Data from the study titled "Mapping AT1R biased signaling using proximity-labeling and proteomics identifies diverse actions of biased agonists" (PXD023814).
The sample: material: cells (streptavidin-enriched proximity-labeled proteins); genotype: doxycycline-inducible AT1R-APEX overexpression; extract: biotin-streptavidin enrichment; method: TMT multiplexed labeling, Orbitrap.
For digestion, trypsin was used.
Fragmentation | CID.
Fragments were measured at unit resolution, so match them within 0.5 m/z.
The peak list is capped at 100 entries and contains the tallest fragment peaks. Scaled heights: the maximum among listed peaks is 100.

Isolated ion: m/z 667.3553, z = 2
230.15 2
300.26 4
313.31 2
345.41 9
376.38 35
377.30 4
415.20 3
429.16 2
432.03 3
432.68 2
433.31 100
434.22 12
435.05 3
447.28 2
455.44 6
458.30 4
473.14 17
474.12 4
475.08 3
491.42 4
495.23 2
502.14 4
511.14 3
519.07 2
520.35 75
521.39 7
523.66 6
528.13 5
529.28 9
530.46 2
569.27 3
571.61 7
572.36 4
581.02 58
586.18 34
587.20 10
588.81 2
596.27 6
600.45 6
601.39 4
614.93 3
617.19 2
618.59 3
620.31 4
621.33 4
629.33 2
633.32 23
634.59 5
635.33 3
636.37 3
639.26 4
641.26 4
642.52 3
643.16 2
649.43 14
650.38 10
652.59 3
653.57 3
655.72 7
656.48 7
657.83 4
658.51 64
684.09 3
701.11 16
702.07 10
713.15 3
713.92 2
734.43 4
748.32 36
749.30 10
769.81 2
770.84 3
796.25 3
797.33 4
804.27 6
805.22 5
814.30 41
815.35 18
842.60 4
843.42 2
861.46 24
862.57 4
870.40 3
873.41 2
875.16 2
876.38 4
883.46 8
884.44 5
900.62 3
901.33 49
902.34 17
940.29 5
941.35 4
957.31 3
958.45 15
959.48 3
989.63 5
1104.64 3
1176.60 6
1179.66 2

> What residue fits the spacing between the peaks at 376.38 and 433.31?
Between the peaks lies a gap of 56.93, matching glycine (G), for which the residue mass is 57.02.

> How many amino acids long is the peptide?
Residues: 10.

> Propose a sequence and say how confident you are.
[Acetyl]-MNGQLDLSGK[TMT6plex] - 99%

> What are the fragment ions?
433.31	y2
520.35	y3
658.51	prec-H2O^2
581.02	y9^2
901.33	b8
814.30	b7
748.32	y5
376.38	y1
586.18	b5
861.46	y6
633.32	y4
815.35	b7 iso1
902.34	b8 iso1
473.14	b4
701.11	b6
958.45	b9
434.22	y2 iso1
749.30	y5 iso1
587.20	b5 iso1
883.46	b8-H2O
521.39	y3 iso1
940.29	b9-H2O
989.63	y7
862.57	y6 iso1
797.33	b7-NH3
474.12	b4 iso1
377.30	y1 iso1
415.20	y2-H2O
796.25	b7-H2O
959.48	b9 iso1
569.27	b5-NH3

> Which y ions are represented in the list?
y1, y2, y3, y4, y5, y6, y7 and y9.